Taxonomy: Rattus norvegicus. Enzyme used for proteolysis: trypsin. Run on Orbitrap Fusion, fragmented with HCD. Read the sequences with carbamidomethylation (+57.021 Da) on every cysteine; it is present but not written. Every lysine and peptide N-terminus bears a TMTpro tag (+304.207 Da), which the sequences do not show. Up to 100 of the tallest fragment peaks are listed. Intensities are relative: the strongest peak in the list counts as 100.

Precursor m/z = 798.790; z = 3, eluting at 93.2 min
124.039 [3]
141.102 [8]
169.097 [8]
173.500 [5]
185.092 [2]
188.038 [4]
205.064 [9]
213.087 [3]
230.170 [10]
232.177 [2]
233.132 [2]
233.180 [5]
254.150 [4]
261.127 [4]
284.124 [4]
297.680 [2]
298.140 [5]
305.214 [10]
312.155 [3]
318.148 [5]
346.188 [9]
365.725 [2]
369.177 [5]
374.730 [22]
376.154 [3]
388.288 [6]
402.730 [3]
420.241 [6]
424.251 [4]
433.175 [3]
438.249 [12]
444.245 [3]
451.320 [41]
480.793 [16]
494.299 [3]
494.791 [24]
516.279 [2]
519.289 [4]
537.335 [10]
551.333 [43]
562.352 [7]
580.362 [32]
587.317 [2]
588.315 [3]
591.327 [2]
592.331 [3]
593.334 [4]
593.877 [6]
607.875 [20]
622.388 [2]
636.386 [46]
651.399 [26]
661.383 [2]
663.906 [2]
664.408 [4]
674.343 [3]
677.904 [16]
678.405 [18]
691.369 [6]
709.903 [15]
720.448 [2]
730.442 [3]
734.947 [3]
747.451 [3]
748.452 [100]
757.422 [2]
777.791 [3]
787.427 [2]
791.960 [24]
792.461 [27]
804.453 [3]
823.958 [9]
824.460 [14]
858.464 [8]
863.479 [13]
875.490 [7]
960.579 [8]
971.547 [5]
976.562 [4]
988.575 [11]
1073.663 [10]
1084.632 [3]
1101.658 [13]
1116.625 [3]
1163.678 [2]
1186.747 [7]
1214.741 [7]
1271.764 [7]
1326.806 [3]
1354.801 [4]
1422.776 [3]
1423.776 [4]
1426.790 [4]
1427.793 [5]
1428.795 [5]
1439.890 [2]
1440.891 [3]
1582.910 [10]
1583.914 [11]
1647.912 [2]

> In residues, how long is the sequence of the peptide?
Residue count: 16.

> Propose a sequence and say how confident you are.
DRDLAILLGM[+15.9949]LDPAEK - high

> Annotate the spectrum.
141.102: int PA-CO
169.097: int PA
185.092: int DP-CO
205.064: int GM[+15.9949]
213.087: int DP
233.132: int M[+15.9949]L-CO
261.127: int M[+15.9949]L
284.124: int DPA
298.140: int PAE
305.214: whole tag
318.148: int LGM[+15.9949]
346.188: b3(2+)
365.725: y4-H2O(2+)
374.730: y4(2+)
376.154: int M[+15.9949]LD
402.730: b4(2+)
420.241: b1
433.175: int GM[+15.9949]LD
438.249: b5(2+)
451.320: y1
494.791: b6(2+)
551.333: b7(2+)
562.352: y2-H2O
580.362: y2
607.875: b8(2+)
636.386: b9(2+)
651.399: y3
674.343: b3-NH3
691.369: b3
709.903: b10(2+)
730.442: y4-H2O
748.452: y4
787.427: b4-NH3
804.453: b4
823.958: b12(2+)
824.460: b12(2+) iso1
858.464: b5-NH3
863.479: y5
875.490: b5
960.579: a6
971.547: b6-NH3
976.562: y6
988.575: b6
1073.663: a7
1084.632: b7-NH3
1101.658: b7
1116.625: y8-CH4SO
1186.747: a8
1214.741: b8
1271.764: b9
1354.801: b10-CH4SO
1582.910: b12-CH4SO
1583.914: b12-CH4SO iso1